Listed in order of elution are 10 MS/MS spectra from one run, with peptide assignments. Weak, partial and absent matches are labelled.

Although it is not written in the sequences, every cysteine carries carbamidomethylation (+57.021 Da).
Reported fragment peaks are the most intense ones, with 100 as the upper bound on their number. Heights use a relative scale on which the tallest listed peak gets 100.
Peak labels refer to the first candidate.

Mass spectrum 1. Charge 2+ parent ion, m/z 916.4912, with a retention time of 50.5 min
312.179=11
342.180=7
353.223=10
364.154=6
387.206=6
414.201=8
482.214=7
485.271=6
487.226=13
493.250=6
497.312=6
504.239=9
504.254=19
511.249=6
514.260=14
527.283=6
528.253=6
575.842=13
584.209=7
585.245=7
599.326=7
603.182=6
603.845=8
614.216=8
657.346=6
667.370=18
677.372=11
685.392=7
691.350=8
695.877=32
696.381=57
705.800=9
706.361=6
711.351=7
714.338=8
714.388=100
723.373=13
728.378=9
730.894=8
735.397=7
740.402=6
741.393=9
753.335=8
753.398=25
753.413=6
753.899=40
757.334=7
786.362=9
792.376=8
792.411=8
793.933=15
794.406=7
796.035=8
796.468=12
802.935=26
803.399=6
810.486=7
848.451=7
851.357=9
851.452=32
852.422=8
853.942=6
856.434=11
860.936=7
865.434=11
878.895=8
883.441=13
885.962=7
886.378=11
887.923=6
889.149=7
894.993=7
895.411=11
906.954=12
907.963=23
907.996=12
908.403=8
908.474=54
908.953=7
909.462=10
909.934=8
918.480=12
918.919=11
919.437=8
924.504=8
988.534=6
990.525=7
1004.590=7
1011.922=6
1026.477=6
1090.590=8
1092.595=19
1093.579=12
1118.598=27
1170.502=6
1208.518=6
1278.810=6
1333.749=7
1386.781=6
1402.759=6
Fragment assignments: 504.254 is y6, 714.388 is y8 +PL, 851.452 is y9 +H, 908.474 is y10 +G, 1092.595 is y12 +AL, 1333.749 is y15 +GAI, 667.370 is y15++, 695.877 is y16++ +G, 753.398 is y17++ +N[+0.9840], 802.935 is y18++ +V, 740.402 is b8, 924.504 is b10 +AL, 1118.598 is b12 +GH, 793.933 is b18++, 487.226 is y6-NH3, 599.326 is y7-H2O, 696.381 is y8-H2O, 723.373 is b8-NH3, 794.406 is b9-NH3, 907.963 is prec-NH3++, 753.899 is y17++ iso1
Suggested sequence: LNVN[+0.9840]GGAIALGHPLGGSGAR
Probability: 90%
Alternative assignments: none in contention
Formula: C78H130N26O25
Precursor neutral mass: 1830.968 Da

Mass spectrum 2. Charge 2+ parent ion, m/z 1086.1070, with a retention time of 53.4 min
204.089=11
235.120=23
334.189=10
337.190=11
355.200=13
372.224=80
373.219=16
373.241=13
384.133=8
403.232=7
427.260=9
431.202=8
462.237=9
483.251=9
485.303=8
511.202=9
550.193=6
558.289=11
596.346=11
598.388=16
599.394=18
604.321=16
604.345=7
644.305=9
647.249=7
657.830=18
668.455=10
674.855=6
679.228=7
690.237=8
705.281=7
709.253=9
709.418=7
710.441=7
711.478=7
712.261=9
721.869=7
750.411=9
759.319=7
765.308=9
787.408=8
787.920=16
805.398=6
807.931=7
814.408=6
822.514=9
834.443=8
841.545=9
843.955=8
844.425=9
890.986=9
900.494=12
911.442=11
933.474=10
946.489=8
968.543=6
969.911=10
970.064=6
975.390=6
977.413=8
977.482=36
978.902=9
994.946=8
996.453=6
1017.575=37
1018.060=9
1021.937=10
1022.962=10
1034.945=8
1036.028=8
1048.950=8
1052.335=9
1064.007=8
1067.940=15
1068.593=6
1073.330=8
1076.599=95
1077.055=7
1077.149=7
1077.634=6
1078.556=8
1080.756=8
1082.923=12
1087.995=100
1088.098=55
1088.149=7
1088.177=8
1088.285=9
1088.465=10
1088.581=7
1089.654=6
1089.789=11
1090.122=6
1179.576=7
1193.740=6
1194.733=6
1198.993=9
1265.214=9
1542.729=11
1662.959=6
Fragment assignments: 372.224 is y3 +PQK, 485.303 is y4 +I, 598.388 is y5 +I, 711.478 is y6 +I, 235.120 is b2 +HP, 334.189 is b3 +V, 604.321 is b6 +NVG, 805.398 is b8 +SN, 355.200 is y3-NH3, 822.514 is y7-NH3, 431.202 is b4-NH3, 599.394 is y5 iso1
Suggested sequence: HPVNVGSNSPPGSVQIIIPQK via the M+3 peak
Probability: 90%
Alternative assignments: none in contention
Formula: C96H158N28O29
Precursor neutral mass: 2170.199 Da (M+3 peak)

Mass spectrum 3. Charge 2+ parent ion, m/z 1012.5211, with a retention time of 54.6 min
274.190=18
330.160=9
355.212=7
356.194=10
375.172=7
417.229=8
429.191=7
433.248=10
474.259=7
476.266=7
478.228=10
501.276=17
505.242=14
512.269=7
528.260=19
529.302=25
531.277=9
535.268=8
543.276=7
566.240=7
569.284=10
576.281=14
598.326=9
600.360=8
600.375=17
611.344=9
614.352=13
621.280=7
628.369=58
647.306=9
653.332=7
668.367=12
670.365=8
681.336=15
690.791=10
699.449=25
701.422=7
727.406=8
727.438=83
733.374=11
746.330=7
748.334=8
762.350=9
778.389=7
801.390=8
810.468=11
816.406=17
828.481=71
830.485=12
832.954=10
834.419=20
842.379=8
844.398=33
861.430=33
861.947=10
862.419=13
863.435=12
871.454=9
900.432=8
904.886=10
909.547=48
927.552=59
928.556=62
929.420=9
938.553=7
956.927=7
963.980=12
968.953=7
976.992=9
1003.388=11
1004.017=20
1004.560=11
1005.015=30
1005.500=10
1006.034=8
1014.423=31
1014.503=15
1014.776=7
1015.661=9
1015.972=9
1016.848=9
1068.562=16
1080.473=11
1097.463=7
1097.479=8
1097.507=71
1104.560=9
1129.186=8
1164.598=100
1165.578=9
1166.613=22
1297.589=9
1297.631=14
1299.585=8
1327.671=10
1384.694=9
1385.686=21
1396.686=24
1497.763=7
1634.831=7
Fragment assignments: 505.242 is y4, 929.420 is y7 +YFN, 1097.507 is y9 +PA, 1297.631 is y11 +TV, 1396.686 is y12 +V, 529.302 is b5, 628.369 is b6 +V, 727.438 is b7 +V, 828.481 is b8 +T, 927.552 is b9 +V, 1634.831 is b15, 861.430 is b16++ +S, 748.334 is y6-H2O, 1080.473 is y9-NH3, 512.269 is b5-NH3, 611.344 is b6-NH3, 810.468 is b8-H2O, 909.547 is b9-H2O, 600.375 is a6, 1004.017 is prec-NH3++, 928.556 is b9 iso1
Suggested sequence: KISEAVVTVPAYFNDSQR
Probability: 60%
Alternative assignments: TIKDAVVTVPAYFNDSQR, probability 25%; KVSE[+14.0157]AVVTVPAYFNDSQR, probability 5%
Precursor neutral mass: 2023.028 Da

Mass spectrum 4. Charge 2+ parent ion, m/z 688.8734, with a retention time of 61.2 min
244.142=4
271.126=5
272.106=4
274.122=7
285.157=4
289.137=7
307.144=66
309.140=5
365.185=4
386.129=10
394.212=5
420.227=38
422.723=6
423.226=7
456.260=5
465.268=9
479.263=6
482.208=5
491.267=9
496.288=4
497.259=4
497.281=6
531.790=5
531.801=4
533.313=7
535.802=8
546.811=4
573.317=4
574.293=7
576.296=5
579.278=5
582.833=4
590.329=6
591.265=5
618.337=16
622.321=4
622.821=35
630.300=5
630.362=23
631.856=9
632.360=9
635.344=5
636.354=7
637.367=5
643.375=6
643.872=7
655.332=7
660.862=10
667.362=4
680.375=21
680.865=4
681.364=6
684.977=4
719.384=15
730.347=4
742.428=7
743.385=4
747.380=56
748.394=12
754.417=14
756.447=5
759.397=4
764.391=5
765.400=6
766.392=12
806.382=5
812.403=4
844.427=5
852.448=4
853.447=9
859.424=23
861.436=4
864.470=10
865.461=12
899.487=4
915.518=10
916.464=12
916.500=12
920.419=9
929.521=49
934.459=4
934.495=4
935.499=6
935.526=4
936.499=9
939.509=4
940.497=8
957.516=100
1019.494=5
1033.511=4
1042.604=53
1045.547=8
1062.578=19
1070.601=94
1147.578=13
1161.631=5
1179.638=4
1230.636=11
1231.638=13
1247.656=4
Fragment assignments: 307.144 is y2 +CK, 420.227 is y3 +I, 533.313 is y4 +I, 630.362 is y5 +P, 759.397 is y6 +E, 915.518 is y7 +R, 1062.578 is y8 +F, 531.790 is y8++, 1161.631 is y9 +V, 631.856 is y10++ +T, 618.337 is b6, 747.380 is b7 +E, 844.427 is b8 +P, 422.723 is b8++, 957.516 is b9 +I, 479.263 is b9++, 1070.601 is b10 +I, 535.802 is b10++, 1230.636 is b11 +C, 1045.547 is y8-NH3, 730.347 is b7-NH3, 365.185 is b7-H2O++, 939.509 is b9-H2O, 940.497 is b9-NH3, 719.384 is a7, 929.521 is a9, 1042.604 is a10, 274.122 is internal-IC, 496.288 is internal-REPI, 632.360 is y10++ iso1, 1231.638 is b11 iso1
Suggested sequence: GGTVFREPIICK
Probability: 99%
Alternative assignments: none in contention
Formula: C61H101N17O17S
Precursor neutral mass: 1375.732 Da

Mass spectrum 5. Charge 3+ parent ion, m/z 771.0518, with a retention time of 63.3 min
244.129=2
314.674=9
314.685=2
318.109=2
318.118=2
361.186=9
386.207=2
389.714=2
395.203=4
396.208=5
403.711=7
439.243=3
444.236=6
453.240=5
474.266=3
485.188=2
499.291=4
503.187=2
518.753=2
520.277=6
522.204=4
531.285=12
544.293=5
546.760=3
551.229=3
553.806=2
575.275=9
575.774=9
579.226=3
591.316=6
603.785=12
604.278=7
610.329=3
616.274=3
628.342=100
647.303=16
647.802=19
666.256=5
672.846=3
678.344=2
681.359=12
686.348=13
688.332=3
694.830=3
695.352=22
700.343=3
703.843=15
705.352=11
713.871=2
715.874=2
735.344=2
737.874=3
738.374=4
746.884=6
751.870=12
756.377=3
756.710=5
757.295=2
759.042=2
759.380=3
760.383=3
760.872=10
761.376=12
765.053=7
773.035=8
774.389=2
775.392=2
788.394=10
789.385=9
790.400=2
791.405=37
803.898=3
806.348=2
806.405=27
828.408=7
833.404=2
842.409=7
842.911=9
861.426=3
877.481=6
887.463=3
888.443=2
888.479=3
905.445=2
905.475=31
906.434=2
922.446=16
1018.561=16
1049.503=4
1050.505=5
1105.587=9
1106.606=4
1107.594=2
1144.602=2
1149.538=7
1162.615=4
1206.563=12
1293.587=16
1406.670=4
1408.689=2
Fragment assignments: 361.186 is y3 +ADR, 474.266 is y4 +I, 531.285 is y5 +G, 628.342 is y6 +P, 314.674 is y6++, 791.405 is y7 +Y, 396.208 is y7++, 922.446 is y8 +M, 546.760 is y10++ +T[-18.0106]S, 1149.538 is y11 +G, 575.275 is y11++, 1206.563 is y12 +G, 603.785 is y12++, 1293.587 is y13 +S, 647.303 is y13++, 1406.670 is y14 +L, 703.843 is y14++, 803.898 is y16++ +TV, 244.129 is b2 +KD, 520.277 is b4 +LY, 591.316 is b5 +A, 705.352 is b6 +N, 806.405 is b7 +T, 403.711 is b7++, 905.475 is b8 +V, 453.240 is b8++, 1018.561 is b9 +L, 1105.587 is b10 +S, 1162.615 is b11 +G, 610.329 is b12++ +G, 695.352 is b14++ +T[-18.0106]S, 760.872 is b15++ +M, 842.409 is b16++ +Y, 774.389 is y7-NH3, 694.830 is y14-H2O++, 688.332 is b6-NH3, 788.394 is b7-H2O, 789.385 is b7-NH3, 887.463 is b8-H2O, 888.443 is b8-NH3, 444.236 is b8-H2O++, 544.293 is b10-H2O++, 1144.602 is b11-H2O, 686.348 is b14-H2O++, 751.870 is b15-H2O++, 833.404 is b16-H2O++, 877.481 is a8, 765.053 is prec-H2O+++, 386.207 is internal-ANTV, 575.774 is y11++ iso1, 647.802 is y13++ iso1, 761.376 is b15++ iso1, 842.911 is b16++ iso1
Suggested sequence: KDLYANTVLSGGT[-18.0106]SMYPGIADR
Probability: 50%
Alternative assignments: KDLYANTVLSGGTS[-18.0106]MYPGIADR, probability 35%
The fragments leave the site open.
Precursor neutral mass: 2310.134 Da

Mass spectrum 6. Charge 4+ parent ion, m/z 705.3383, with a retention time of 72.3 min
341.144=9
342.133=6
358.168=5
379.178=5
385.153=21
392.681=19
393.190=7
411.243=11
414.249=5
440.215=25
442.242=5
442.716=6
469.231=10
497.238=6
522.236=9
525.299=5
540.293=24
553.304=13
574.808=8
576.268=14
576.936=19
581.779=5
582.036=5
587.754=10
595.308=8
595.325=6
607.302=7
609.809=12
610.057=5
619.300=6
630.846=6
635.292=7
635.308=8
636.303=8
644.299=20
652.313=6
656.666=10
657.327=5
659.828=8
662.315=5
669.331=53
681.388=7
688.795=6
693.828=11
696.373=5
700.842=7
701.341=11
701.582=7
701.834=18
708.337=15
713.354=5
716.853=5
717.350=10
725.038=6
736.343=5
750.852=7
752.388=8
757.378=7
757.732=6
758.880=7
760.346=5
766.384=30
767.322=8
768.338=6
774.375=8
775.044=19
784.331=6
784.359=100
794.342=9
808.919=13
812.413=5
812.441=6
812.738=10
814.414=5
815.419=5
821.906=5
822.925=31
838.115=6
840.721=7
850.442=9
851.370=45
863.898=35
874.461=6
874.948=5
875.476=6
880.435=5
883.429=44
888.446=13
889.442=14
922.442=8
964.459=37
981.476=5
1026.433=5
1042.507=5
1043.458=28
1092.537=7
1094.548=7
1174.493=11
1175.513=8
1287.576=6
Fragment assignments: 411.243 is y3 +HVR, 540.293 is y4 +E, 669.331 is y5 +E, 784.359 is y6 +D, 392.681 is y6++, 883.429 is y7 +V, 1043.458 is y8 +C, 522.236 is y8++, 1174.493 is y9 +M, 587.754 is y9++, 1287.576 is y10 +L, 644.299 is y10++, 693.828 is y11++ +V, 750.852 is y12++ +N, 863.898 is y14++ +PE, 576.268 is y14+++, 656.666 is y16+++ +IK, 774.375 is y19+++ +HTD, 385.153 is b3 +CQ[-17.0265]I, 635.292 is b5 +IH, 736.343 is b6 +T, 851.370 is b7 +D, 964.459 is b8 +I, 1092.537 is b9 +K, 595.308 is b10++ +P, 659.828 is b11++ +E, 440.215 is b11+++, 716.853 is b12++ +N, 766.384 is b13++ +V, 822.925 is b14++ +L, 888.446 is b15++ +M, 717.350 is b18+++ +CVD, 760.346 is b19+++ +E, 652.313 is y5-NH3, 767.322 is y6-NH3, 1026.433 is y8-NH3, 708.337 is b12-NH3++, 757.378 is b13-H2O++, 814.414 is b14-NH3++, 607.302 is a5, 700.842 is prec-H2O++++, 341.144 is internal-PEN
Suggested sequence: CQ[-17.0265]IIHTDIKPENVLMCVDEEHVR
Probability: 70%
Alternative assignments: other, probability 30%
Precursor neutral mass: 2817.324 Da

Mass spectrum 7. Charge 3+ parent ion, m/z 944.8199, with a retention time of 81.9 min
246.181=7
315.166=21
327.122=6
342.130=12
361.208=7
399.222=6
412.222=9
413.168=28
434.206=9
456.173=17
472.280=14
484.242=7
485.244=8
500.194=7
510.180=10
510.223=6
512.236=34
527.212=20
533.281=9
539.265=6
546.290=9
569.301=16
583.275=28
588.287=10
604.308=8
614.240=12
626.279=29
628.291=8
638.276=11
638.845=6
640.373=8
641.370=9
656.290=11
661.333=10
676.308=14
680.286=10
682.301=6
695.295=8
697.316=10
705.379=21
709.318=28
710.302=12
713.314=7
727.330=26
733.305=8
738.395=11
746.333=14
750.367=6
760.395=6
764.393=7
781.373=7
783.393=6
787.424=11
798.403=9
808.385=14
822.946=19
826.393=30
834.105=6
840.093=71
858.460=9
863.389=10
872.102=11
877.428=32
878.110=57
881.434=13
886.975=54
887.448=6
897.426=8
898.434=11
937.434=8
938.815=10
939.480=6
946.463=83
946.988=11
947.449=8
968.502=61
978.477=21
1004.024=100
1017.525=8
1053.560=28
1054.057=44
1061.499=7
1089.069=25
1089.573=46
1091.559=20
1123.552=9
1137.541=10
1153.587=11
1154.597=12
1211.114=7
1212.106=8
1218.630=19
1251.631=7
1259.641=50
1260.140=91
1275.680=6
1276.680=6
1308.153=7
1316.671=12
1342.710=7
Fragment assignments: 246.181 is y2 +VK, 705.379 is y6, 877.428 is y8 +GD, 978.477 is y9 +T, 1091.559 is y10 +L, 546.290 is y10++, 1275.680 is y12 +AI, 787.424 is y15++ +VQA, 822.946 is y16++ +A, 858.460 is y17++ +A, 886.975 is y18++ +G, 968.502 is y19++ +Y, 1004.024 is y20++ +A, 1053.560 is y21++ +V, 1089.069 is y22++ +A, 1153.587 is y23++ +E, 1211.114 is y24++ +D, 1259.641 is y25++ +P, 840.093 is y25+++, 1316.671 is y26++ +N, 878.110 is y26+++, 315.166 is b3 +SIN, 412.222 is b4 +P, 656.290 is b6 +DE, 727.330 is b7 +A, 826.393 is b8 +V, 897.426 is b9 +A, 1308.153 is y26-NH3++, 510.223 is b5-NH3, 638.276 is b6-H2O, 709.318 is b7-H2O, 710.302 is b7-NH3, 808.385 is b8-H2O, 628.291 is a6, 798.403 is a8, 938.815 is prec-H2O+++, 342.130 is internal-PDE, 413.168 is internal-PDEA, 456.173 is internal-NPDE, 512.236 is internal-PDEAV, 583.275 is internal-PDEAVA, 1054.057 is y21++ iso1, 1089.573 is y22++ iso1, 1260.140 is y25++ iso1, 1276.680 is y12 iso1
Suggested sequence: SINPDEAVAYGAAVQAAILTGDKSDEVK
Probability: 70%
Alternative assignments: SINPDEAVAYGAAVQAAILTGDKSEDVK, probability 20%
Different peptides fit this precursor.
Precursor neutral mass: 2831.438 Da

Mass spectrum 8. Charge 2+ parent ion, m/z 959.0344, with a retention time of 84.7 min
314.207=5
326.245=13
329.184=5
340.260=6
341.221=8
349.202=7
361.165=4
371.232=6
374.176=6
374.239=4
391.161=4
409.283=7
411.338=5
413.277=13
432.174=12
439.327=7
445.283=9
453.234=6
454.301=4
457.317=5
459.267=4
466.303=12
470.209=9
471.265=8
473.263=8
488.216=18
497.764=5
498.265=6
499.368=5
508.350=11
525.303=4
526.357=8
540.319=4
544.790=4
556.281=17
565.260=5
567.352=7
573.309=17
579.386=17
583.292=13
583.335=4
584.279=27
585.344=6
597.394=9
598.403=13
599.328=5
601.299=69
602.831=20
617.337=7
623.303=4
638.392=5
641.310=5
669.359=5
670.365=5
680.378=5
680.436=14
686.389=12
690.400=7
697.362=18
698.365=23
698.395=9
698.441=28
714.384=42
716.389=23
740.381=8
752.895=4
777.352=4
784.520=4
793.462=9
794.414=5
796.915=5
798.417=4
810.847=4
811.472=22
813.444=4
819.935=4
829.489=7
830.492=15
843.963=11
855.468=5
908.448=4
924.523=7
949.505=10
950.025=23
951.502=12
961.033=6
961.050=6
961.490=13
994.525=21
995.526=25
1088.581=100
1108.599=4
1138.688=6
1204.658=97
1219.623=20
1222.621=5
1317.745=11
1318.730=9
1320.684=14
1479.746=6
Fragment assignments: 349.202 is y3 +TTK, 690.400 is y6 +LEV, 1088.581 is y10, 544.790 is y10++, 1219.623 is y11 +M, 1320.684 is y12 +T, 326.245 is b3 +VIL, 439.327 is b4 +L, 526.357 is b5 +S, 597.394 is b6 +A, 698.441 is b7 +T, 829.489 is b8 +M, 601.299 is y11-H2O++, 508.350 is b5-H2O, 579.386 is b6-H2O, 680.436 is b7-H2O, 811.472 is b8-H2O, 950.025 is prec-H2O++, 314.207 is internal-LLS, 340.260 is internal-ILL, 391.161 is internal-SATM, 641.310 is internal-PSDVLE
Suggested sequence: VILLSATMPSDVLEVTTK
Probability: 90%
Alternative assignments: none in contention
Formula: C85H149N19O28S
Precursor neutral mass: 1916.054 Da

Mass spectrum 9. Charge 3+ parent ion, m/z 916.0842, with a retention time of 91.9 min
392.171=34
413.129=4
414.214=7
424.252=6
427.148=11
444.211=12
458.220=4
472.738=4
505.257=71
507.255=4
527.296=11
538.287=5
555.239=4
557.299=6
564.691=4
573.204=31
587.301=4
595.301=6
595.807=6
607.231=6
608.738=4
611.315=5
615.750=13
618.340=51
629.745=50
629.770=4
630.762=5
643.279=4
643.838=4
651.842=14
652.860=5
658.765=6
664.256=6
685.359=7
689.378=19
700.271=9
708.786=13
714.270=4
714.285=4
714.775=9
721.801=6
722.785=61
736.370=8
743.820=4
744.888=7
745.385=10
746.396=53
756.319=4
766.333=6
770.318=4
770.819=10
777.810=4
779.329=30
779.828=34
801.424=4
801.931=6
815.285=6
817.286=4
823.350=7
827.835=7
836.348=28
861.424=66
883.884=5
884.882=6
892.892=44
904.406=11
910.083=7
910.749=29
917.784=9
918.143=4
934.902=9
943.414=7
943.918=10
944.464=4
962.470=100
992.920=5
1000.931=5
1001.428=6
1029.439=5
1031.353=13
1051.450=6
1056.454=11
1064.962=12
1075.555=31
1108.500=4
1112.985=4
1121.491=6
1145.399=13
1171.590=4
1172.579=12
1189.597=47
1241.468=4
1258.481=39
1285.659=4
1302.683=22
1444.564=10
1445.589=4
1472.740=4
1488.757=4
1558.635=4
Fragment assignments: 392.171 is y3 +CGR, 505.257 is y4 +L, 618.340 is y5 +I, 689.378 is y6 +A, 746.396 is y7 +G, 861.424 is y8 +D, 962.470 is y9 +T, 1075.555 is y10 +L, 538.287 is y10++, 1189.597 is y11 +N, 595.301 is y11++, 1302.683 is y12 +L, 651.842 is y12++, 1488.757 is y13 +W, 744.888 is y13++, 801.424 is y14++ +L, 815.285 is b6, 1031.353 is b8 +TD, 1145.399 is b9 +N, 573.204 is b9++, 1258.481 is b10 +L, 629.745 is b10++, 1444.564 is b11 +W, 722.785 is b11++, 779.329 is b12++ +L, 836.348 is b13++ +N, 892.892 is b14++ +L, 943.414 is b15++ +T, 1000.931 is b16++ +D, 1029.439 is b17++ +G, 1064.962 is b18++ +A, 1121.491 is b19++ +I, 944.464 is y9-H2O, 472.738 is y9-H2O++, 1171.590 is y11-H2O, 1172.579 is y11-NH3, 1285.659 is y12-NH3, 736.370 is y13-NH3++, 564.691 is b9-NH3++, 1241.468 is b10-NH3, 714.270 is b11-NH3++, 770.318 is b12-H2O++, 770.819 is b12-NH3++, 827.835 is b13-NH3++, 883.884 is b14-H2O++, 934.902 is b15-NH3++, 1056.454 is b18-NH3++, 1112.985 is b19-NH3++, 910.083 is prec-H2O+++, 414.214 is internal-NLW, 444.211 is internal-LTDN, 527.296 is internal-NLWL, 595.807 is y11++ iso1, 745.385 is y13++ iso1, 779.828 is b12++ iso1, 801.931 is y14++ iso1, 943.918 is b15++ iso1, 1001.428 is b16++ iso1
Suggested sequence: CQ[+0.9840]HCDLTDNLWLNLTDGAILCGR
Probability: 95%
Alternative assignments: none in contention
Formula: C114H180N34O39S3
Precursor neutral mass: 2745.231 Da

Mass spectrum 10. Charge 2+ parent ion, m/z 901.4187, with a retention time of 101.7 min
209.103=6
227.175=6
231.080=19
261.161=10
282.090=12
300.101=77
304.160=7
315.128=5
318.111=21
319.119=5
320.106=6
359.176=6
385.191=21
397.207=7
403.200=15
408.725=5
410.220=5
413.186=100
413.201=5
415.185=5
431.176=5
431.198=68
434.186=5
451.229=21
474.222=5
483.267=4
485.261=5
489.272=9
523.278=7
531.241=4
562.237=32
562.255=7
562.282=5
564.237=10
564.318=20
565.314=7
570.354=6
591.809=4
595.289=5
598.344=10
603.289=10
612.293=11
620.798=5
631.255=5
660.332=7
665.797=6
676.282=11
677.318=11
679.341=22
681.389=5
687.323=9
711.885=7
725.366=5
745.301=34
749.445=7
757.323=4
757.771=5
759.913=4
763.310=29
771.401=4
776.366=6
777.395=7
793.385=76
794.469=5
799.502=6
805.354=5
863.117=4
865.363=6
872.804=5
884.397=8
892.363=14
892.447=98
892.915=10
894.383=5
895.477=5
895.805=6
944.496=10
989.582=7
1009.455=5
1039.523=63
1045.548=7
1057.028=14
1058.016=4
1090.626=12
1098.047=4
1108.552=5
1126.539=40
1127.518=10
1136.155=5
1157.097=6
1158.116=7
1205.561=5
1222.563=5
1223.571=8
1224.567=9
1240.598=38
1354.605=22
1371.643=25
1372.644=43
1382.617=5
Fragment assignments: 304.160 is y2 +ER, 451.229 is y3 +F, 564.318 is y4 +I, 679.341 is y5 +D, 793.385 is y6 +N, 892.447 is y7 +V, 1039.523 is y8 +F, 1126.539 is y9 +S, 1240.598 is y10 +N, 620.798 is y10++, 1371.643 is y11 +M, 231.080 is b2 +[+27.9949]-AM, 318.111 is b3 +S, 431.198 is b4 +I, 562.237 is b5 +M, 676.282 is b6 +N, 763.310 is b7 +S, 1009.455 is b9 +FV, 776.366 is y6-NH3, 1108.552 is y9-H2O, 1222.563 is y10-H2O, 1223.571 is y10-NH3, 612.293 is y10-NH3++, 1354.605 is y11-NH3, 677.318 is y11-H2O++, 300.101 is b3-H2O, 413.186 is b4-H2O, 745.301 is b7-H2O, 892.363 is b8-H2O, 403.200 is a4, 892.915 is prec-NH3++, 261.161 is internal-IF, 359.176 is internal-IMN, 1224.567 is y10-NH3 iso1
Suggested sequence: [+27.9949]-AMSIMNSFVNDIFER
Probability: 90%
Alternative assignments: none in contention
Formula: C78H120N20O25S2
Precursor neutral mass: 1800.823 Da

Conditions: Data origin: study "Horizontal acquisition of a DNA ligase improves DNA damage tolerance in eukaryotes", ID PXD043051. The sample comes from Adineta vaga. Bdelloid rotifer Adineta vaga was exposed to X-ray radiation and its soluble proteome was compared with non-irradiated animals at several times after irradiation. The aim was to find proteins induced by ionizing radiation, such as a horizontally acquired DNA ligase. Experimental condition: material: whole animal soluble protein extract. Cleavage enzyme: trypsin. The instrument was timsTOF Pro.